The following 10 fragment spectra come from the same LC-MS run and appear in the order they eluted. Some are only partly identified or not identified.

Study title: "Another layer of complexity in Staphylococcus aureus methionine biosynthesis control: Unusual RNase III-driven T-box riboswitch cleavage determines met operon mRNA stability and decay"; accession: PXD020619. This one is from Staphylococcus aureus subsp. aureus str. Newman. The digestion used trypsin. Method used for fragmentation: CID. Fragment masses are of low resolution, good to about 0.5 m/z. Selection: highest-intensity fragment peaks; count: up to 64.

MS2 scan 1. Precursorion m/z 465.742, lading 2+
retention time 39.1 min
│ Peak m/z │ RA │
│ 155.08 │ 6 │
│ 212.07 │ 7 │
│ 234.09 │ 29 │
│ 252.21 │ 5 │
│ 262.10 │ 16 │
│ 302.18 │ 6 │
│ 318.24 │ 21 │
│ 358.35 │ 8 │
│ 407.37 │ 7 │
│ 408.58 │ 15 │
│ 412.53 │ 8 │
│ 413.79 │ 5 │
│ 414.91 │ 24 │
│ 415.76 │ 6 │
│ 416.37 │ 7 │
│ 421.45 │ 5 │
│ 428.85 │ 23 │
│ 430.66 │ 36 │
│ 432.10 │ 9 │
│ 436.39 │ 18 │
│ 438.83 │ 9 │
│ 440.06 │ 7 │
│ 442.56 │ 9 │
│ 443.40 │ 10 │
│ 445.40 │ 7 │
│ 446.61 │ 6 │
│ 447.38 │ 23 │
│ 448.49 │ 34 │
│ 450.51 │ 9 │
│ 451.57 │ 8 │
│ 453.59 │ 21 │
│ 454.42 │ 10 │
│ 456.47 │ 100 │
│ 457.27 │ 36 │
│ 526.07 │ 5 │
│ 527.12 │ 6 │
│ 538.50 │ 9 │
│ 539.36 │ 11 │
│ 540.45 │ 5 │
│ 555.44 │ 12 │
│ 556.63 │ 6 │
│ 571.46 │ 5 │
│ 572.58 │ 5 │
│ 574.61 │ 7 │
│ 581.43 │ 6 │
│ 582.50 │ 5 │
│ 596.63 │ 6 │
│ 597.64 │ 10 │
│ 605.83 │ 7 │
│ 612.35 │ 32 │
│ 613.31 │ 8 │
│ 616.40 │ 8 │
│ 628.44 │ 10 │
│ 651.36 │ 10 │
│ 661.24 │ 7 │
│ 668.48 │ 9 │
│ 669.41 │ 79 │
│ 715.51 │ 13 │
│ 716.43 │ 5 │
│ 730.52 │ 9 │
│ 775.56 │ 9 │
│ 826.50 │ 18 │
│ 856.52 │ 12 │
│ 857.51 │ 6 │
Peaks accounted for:
| m/z | ion |
|---|---|
| 155.08 | y1 |
| 212.07 | y2 |
| 234.09 | a2 |
| 262.10 | b2 |
| 358.35 | b3-H2O |
| 456.47 | p-H2O++ |
| 555.44 | y5 |
| 556.63 | y5 isotope |
| 651.36 | y6-H2O |
| 669.41 | y6 |
Putative peptide: NFNETIGK[+8.0142], high

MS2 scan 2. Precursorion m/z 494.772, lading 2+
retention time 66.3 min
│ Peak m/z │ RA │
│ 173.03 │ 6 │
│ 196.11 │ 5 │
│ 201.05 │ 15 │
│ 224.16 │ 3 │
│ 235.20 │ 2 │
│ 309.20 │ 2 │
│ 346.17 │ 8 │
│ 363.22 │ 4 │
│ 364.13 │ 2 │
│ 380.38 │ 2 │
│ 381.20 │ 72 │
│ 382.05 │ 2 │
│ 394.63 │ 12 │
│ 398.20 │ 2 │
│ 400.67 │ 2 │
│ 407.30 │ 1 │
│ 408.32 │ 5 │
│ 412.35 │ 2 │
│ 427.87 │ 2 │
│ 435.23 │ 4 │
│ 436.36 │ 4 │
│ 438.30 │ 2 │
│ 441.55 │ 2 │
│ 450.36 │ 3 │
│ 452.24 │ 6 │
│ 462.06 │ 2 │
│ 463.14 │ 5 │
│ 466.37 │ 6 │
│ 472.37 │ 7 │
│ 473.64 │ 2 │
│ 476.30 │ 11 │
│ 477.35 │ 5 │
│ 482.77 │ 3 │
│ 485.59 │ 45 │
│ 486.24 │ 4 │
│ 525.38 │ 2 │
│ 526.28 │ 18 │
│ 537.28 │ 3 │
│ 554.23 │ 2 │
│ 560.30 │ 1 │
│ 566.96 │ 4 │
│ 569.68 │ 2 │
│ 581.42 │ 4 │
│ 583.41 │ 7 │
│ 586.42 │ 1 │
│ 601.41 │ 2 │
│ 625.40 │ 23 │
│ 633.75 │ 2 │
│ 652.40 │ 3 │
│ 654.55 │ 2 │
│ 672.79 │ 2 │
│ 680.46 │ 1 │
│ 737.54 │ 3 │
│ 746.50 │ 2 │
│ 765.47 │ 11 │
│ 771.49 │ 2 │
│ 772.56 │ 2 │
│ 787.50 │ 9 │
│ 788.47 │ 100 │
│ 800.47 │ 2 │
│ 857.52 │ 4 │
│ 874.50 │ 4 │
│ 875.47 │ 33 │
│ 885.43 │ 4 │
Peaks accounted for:
| m/z | ion |
|---|---|
| 173.03 | a2 |
| 201.05 | b2 |
| 346.17 | b3-H2O |
| 394.63 | y6++ |
| 435.23 | a4 |
| 438.30 | y7++ |
| 463.14 | b4 |
| 485.59 | p-H2O++ |
| 526.28 | y4 |
| 625.40 | y5 |
| 771.49 | y6-NH3 |
| 788.47 | y6 |
| 857.52 | y7-H2O |
| 875.47 | y7 |
Putative peptide: ISYVNWAK[+8.0142], high

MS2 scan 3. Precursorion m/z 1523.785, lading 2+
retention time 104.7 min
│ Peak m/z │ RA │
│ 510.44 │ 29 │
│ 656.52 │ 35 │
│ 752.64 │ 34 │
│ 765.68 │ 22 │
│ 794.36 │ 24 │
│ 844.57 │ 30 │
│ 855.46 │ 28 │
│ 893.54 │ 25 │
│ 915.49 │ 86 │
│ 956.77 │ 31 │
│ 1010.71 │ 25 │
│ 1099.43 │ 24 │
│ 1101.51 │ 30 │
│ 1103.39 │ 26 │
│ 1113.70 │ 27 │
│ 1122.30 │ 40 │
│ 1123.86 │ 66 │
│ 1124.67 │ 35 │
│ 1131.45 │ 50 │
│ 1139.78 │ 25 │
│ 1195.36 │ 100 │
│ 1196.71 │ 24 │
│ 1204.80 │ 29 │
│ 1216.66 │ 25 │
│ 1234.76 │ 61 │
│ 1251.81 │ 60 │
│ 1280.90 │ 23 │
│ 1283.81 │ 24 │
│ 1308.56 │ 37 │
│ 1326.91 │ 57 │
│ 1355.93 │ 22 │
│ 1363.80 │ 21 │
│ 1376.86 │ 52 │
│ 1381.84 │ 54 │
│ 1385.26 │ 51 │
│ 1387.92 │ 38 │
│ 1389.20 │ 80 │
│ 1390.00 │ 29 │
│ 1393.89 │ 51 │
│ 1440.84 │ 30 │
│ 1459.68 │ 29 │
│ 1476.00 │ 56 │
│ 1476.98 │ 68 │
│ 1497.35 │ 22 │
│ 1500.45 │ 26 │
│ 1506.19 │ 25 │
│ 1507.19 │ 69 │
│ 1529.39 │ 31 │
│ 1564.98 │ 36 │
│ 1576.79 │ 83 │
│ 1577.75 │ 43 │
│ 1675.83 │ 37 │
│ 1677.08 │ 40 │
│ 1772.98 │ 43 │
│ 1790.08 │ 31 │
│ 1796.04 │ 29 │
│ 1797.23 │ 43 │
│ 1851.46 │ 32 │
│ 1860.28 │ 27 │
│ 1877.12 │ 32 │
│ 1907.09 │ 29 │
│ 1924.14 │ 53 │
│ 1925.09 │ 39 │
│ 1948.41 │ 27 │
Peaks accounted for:
| m/z | ion |
|---|---|
| 510.44 | y4 |
| 752.64 | y6 |
| 844.57 | b8 |
| 915.49 | b9 |
| 1010.71 | y8 |
| 1099.43 | b11 |
| 1123.86 | y9 |
| 1124.67 | y9 isotope |
| 1195.36 | y22++ |
| 1204.80 | b23++ |
| 1251.81 | y10 |
| 1393.89 | y26++ |
| 1476.00 | y12 |
| 1576.79 | y13 |
| 1577.75 | y13 isotope |
| 1675.83 | y14 |
| 1790.08 | y15 |
| 1796.04 | b18 |
| 1877.12 | y16 |
| 1907.09 | b19-NH3 |
| 1924.14 | b19 |
| 1925.09 | b19 isotope |
| 1948.41 | y17 |
Putative peptide: FIQGVIEGASPASNVTSHQLEELELNQK[+8.0142], high

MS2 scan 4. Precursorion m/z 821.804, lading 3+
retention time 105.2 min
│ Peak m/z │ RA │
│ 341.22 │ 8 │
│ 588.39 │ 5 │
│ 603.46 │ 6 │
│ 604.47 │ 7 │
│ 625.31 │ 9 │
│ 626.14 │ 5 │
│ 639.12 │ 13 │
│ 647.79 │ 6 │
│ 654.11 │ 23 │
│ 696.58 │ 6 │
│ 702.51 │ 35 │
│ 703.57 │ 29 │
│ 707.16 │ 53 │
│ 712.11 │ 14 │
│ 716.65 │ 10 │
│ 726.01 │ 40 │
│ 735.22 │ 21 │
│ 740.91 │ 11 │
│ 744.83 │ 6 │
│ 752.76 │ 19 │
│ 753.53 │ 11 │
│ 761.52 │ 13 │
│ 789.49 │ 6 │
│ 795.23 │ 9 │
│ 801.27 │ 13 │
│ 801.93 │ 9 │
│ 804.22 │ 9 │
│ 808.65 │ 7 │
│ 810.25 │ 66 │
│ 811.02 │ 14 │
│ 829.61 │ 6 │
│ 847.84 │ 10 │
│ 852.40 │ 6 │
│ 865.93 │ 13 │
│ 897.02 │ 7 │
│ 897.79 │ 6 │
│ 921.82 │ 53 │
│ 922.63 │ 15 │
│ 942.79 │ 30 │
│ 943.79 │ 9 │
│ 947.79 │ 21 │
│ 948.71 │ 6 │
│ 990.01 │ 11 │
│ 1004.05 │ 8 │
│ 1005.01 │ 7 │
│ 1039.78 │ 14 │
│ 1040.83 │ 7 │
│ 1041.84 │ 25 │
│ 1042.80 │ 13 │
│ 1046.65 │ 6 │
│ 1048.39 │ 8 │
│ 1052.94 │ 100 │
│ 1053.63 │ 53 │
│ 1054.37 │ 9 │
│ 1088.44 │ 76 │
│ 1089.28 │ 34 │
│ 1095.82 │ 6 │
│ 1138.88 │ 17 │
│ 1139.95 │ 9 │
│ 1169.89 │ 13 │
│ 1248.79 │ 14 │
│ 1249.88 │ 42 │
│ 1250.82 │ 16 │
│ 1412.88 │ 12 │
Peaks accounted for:
| m/z | ion |
|---|---|
| 603.46 | y5 |
| 647.79 | b11++ |
| 654.11 | y11++ |
| 712.11 | b12++ |
| 716.65 | y6 |
| 740.91 | y19+++ |
| 761.52 | b13++ |
| 829.61 | y7 |
| 865.93 | b15-NH3++ or b15-H2O++ |
| 921.82 | y16++ |
| 942.79 | y8 |
| 943.79 | y8 isotope |
| 990.01 | y17++ |
| 1041.84 | y9 |
| 1042.80 | y9 isotope |
| 1046.65 | y18++ |
| 1048.39 | b18++ |
| 1095.82 | b19-H2O++ |
| 1169.89 | y10 |
Putative peptide: QDQNK[+8.0142]PLPVEHQVLIIYALTK[+8.0142], high

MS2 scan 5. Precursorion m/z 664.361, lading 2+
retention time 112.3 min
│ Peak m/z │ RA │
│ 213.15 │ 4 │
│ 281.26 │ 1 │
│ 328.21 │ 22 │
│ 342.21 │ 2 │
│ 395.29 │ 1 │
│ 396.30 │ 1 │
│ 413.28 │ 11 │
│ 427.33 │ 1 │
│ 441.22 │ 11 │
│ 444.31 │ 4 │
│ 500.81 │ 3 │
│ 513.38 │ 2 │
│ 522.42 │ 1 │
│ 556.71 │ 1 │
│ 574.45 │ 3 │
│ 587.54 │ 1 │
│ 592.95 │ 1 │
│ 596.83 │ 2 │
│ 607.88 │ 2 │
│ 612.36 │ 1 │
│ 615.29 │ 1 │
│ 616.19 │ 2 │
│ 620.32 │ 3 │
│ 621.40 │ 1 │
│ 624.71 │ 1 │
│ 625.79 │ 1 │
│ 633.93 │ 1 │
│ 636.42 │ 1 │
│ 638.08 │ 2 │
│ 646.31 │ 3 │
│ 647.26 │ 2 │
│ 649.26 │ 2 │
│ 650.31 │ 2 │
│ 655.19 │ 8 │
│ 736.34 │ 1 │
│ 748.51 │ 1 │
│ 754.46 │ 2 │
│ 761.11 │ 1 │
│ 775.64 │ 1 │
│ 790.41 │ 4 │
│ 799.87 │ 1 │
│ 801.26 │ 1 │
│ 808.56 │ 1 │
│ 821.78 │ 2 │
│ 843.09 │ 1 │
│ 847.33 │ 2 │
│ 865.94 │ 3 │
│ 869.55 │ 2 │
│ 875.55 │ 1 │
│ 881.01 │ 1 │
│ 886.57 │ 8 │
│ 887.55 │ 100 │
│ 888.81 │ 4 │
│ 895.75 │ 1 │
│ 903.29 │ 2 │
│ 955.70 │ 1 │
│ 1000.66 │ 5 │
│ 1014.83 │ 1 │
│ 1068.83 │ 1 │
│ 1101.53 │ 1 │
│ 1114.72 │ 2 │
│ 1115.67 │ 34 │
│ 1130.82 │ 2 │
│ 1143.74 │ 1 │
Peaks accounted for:
| m/z | ion |
|---|---|
| 213.15 | b2 |
| 328.21 | b3 |
| 413.28 | a4 |
| 441.22 | b4 |
| 444.31 | y7++ |
| 500.81 | y8++ |
| 574.45 | y4 |
| 655.19 | p-H2O++ |
| 790.41 | y6 |
| 887.55 | y7 |
| 1000.66 | y8 |
| 1115.67 | y9 |
Putative peptide: LVDLPESFLER[+10.0083], high

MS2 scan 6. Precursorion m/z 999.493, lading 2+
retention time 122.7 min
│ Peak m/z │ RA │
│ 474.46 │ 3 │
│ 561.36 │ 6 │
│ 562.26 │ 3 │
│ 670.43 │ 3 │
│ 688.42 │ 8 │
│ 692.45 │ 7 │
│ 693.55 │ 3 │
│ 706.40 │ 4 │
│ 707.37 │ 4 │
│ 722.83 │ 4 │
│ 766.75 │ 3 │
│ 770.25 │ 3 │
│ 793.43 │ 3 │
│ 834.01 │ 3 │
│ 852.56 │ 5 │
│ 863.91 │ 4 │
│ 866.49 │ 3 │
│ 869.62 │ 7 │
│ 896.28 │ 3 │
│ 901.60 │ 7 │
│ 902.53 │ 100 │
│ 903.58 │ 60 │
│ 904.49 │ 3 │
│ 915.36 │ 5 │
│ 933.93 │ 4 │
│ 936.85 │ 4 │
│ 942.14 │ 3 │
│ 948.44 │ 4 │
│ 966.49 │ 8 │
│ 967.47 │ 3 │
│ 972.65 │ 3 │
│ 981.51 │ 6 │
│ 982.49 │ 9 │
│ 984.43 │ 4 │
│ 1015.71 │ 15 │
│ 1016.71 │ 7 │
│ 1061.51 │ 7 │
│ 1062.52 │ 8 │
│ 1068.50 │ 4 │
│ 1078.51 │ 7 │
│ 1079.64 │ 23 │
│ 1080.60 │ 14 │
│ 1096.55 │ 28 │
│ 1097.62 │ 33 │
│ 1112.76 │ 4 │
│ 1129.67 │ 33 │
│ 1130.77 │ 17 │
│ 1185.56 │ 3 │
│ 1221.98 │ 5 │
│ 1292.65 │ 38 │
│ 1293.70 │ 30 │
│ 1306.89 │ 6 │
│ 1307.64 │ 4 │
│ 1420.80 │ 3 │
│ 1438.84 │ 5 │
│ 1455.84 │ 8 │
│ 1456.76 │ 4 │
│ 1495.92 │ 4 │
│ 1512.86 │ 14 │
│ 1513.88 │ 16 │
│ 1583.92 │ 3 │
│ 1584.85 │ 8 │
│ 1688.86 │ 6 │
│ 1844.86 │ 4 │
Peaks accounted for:
| m/z | ion |
|---|---|
| 474.46 | y4 |
| 561.36 | y5 |
| 688.42 | b7-H2O |
| 692.45 | y6 |
| 693.55 | y6 isotope |
| 706.40 | b7 |
| 902.53 | y8 |
| 903.58 | y8 isotope |
| 966.49 | b9-NH3 |
| 967.47 | b9-NH3 isotope |
| 1015.71 | y9 |
| 1016.71 | y9 isotope |
| 1078.51 | b10-H2O |
| 1079.64 | b10-NH3 |
| 1080.60 | b10-NH3 isotope |
| 1096.55 | b10 |
| 1112.76 | y10-NH3 |
| 1129.67 | y10 |
| 1130.77 | y10 isotope |
| 1292.65 | y11 |
| 1293.70 | y11 isotope |
| 1420.80 | b13-NH3 |
| 1438.84 | y12-NH3 |
| 1455.84 | y12 |
| 1456.76 | y12 isotope |
| 1512.86 | y13 |
| 1583.92 | y14 |
Putative peptide: GLDEAGYYNIPIMSYGVK[+8.0142], high

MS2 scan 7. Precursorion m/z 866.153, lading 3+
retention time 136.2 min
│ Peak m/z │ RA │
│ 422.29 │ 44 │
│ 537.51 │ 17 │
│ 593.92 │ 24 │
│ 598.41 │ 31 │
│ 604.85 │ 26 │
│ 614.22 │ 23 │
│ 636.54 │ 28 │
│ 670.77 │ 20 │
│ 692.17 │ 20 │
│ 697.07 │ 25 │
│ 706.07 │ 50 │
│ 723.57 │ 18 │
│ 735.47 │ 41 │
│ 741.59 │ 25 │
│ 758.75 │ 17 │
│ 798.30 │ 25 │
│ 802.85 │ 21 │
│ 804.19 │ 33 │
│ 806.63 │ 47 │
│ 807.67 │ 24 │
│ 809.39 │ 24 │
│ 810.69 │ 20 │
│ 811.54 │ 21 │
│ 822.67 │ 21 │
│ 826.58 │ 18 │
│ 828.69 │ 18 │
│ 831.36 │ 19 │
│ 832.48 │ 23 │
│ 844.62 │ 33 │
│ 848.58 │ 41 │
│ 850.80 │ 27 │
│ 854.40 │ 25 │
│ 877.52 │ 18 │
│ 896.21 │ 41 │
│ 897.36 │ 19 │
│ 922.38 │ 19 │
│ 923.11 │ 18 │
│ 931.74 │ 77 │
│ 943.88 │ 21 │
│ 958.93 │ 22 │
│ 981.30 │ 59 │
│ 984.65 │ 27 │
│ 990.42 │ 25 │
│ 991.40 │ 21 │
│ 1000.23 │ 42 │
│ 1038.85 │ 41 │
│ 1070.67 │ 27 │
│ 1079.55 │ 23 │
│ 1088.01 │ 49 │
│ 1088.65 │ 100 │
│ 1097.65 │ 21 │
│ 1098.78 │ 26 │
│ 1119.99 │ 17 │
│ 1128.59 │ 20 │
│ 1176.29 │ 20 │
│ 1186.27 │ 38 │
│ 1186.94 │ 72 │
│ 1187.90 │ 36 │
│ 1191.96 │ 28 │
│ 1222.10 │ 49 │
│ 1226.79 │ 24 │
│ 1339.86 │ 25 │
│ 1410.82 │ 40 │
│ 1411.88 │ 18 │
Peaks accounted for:
| m/z | ion |
|---|---|
| 422.29 | y4 |
| 593.92 | y12++ |
| 604.85 | b13-H2O++ |
| 614.22 | b13++ |
| 636.54 | y6 |
| 670.77 | b14++ |
| 697.07 | b15-H2O++ |
| 706.07 | b15++ |
| 735.47 | y7 |
| 806.63 | y8 |
| 807.67 | y8 isotope |
| 877.52 | y9 |
| 896.21 | b19++ |
| 931.74 | b20++ |
| 943.88 | y19++ |
| 981.30 | b21++ |
| 1038.85 | b22++ |
| 1079.55 | y22++ or b23-H2O++ |
| 1088.01 | b23++ |
| 1186.27 | b25++ |
| 1186.94 | y12 or y25++ |
| 1222.10 | b26++ |
| 1226.79 | b13 |
| 1339.86 | b14 |
| 1410.82 | b15 |
| 1411.88 | b15 isotope |
Putative peptide: HSTGGVGDTTTLVLAPLVAAVDVPVAK[+8.0142], high

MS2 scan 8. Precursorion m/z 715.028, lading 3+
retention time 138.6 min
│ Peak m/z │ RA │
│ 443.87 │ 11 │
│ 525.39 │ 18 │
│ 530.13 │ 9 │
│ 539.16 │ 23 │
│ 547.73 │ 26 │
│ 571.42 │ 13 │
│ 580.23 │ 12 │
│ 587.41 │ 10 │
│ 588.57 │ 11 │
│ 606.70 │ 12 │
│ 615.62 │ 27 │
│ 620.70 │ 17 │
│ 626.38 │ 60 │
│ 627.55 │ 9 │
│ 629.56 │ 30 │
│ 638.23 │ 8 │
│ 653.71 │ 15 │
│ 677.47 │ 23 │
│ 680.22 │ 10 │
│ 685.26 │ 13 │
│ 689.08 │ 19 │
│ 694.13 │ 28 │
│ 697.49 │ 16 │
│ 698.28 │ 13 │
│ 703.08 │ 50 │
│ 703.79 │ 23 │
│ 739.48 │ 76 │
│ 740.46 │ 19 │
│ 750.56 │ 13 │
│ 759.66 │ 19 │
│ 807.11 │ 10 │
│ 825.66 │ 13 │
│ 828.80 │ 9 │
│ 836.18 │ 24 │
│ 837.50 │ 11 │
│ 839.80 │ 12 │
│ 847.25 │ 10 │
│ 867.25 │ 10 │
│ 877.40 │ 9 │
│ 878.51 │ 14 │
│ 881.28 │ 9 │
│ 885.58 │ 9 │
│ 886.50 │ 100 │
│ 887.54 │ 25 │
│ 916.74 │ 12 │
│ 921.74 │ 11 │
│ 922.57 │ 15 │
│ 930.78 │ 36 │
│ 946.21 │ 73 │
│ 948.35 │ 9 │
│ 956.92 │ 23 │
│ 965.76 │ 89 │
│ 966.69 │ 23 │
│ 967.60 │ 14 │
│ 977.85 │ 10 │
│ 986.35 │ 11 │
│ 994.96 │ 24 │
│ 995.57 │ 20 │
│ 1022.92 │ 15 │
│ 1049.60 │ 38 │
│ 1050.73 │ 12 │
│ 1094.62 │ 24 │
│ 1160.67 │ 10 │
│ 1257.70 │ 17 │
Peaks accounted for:
| m/z | ion |
|---|---|
| 525.39 | y8++ |
| 547.73 | b9++ |
| 626.38 | y5 |
| 627.55 | y5 isotope |
| 629.56 | b10++ |
| 703.08 | b11++ |
| 739.48 | y6 |
| 740.46 | y6 isotope |
| 750.56 | b12-H2O++ |
| 759.66 | b12++ |
| 837.50 | b7 |
| 886.50 | y7 |
| 887.54 | y7 isotope |
| 930.78 | b15++ |
| 965.76 | y15++ |
| 994.96 | b16++ |
| 1049.60 | y8 |
| 1050.73 | y8 isotope |
| 1094.62 | b9 |
| 1160.67 | y9-NH3 |
| 1257.70 | b10 |
Putative peptide: VNSWK[+8.0142]DVEQYFLDNIEK[+8.0142], high

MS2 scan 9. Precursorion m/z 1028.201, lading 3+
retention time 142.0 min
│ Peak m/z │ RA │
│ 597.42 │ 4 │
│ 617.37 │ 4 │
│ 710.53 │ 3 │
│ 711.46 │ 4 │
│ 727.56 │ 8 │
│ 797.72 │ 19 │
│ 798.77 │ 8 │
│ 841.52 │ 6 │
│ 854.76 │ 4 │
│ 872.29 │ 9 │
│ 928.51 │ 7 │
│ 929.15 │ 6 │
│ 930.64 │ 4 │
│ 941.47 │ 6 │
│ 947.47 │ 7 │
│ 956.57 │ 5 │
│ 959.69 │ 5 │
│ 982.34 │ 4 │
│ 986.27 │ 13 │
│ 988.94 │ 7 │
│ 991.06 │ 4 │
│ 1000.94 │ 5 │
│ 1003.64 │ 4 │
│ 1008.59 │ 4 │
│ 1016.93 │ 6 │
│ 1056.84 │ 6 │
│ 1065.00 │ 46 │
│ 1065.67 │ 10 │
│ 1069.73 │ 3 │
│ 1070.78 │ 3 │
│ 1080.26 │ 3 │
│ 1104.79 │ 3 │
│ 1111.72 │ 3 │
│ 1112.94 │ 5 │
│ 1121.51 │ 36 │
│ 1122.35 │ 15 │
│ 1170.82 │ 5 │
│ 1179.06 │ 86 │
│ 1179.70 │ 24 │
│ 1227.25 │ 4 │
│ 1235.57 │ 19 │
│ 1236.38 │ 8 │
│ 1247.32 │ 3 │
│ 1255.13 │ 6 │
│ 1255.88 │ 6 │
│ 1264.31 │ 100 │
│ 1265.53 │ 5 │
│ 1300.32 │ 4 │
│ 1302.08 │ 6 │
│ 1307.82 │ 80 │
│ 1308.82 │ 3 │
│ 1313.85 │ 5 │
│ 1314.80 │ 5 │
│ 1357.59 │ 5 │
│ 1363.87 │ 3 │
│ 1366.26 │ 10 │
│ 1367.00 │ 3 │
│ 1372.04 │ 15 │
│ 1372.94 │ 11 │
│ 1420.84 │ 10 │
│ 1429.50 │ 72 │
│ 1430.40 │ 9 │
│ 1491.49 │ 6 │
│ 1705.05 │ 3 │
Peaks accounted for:
| m/z | ion |
|---|---|
| 727.56 | b7 |
| 797.72 | y13++ |
| 841.52 | y7 |
| 928.51 | y15++ |
| 956.57 | y8 |
| 1008.59 | b10-H2O |
| 1065.00 | y18++ |
| 1069.73 | y9 |
| 1121.51 | b20++ or y19++ |
| 1179.06 | y20++ |
| 1235.57 | y21++ or b22-H2O++ |
| 1313.85 | y11 |
| 1314.80 | y11 isotope |
| 1372.04 | y24++ |
Putative peptide: LINESGIDLASNFDNR[+10.0083]PFIDVFLEPTK[+8.0142], fairly high

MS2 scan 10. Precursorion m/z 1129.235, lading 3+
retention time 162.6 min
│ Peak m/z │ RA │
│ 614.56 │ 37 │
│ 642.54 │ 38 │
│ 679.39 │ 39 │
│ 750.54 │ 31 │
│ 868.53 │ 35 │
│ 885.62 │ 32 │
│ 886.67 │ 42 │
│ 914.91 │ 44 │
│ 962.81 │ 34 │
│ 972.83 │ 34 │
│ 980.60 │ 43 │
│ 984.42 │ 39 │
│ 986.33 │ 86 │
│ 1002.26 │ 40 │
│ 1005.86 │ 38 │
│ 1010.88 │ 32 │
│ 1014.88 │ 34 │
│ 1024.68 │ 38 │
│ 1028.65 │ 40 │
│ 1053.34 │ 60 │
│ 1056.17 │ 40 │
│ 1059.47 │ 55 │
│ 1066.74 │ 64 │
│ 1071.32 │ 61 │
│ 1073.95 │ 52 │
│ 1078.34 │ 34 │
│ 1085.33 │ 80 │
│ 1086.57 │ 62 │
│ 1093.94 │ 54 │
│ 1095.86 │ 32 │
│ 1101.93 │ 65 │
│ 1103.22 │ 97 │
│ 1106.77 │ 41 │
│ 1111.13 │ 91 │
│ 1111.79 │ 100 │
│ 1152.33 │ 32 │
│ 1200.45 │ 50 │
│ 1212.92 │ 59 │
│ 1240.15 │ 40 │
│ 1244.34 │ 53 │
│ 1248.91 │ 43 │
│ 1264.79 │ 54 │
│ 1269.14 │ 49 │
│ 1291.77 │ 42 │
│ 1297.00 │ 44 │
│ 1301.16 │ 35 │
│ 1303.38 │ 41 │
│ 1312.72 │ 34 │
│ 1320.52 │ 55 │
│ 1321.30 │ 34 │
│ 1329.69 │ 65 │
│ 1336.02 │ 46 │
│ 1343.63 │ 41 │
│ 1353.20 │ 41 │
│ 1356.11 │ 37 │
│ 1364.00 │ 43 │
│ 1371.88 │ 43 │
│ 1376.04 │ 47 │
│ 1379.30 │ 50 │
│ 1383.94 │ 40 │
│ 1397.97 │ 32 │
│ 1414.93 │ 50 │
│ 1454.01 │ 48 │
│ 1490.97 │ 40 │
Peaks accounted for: no assignments
Putative peptide: no reliable match